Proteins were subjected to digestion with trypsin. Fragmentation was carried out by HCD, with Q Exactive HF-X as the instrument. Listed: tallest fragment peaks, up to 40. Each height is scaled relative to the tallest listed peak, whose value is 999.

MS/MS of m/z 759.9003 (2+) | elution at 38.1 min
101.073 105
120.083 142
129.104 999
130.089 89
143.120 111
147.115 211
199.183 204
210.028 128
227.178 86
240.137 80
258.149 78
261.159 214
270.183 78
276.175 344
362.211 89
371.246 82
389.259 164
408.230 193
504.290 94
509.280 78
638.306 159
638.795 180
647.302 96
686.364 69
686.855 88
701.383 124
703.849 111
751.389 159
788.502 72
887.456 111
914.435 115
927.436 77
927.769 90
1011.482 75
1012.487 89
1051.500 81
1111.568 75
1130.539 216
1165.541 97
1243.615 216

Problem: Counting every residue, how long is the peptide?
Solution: 13 amino acid residues.

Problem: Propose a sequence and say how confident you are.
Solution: FKIDQADGHVFNK 99%

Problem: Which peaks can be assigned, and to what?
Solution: imm Q 101.073 | imm F 120.083 | y1-H2O 129.104 | y1-NH3 130.089 | y1 147.115 | y2 261.159 | b2 276.175 | b3-H2O 371.246 | b3 389.259 | y3 408.230 | b4 504.290 | y12++ 686.364 | y6 701.383 | precursor-NH3++ 751.389 | y8 887.456 | b10 1111.568 | y10 1130.539 | y11 1243.615
Probable co-eluting peptide: IIQNHFEEFSQK, 2+, precursor 760.39. Ions: b2 227.178 | y3 362.211 | y4 509.280 | y7 914.435 | y8 1051.500 | y9 1165.541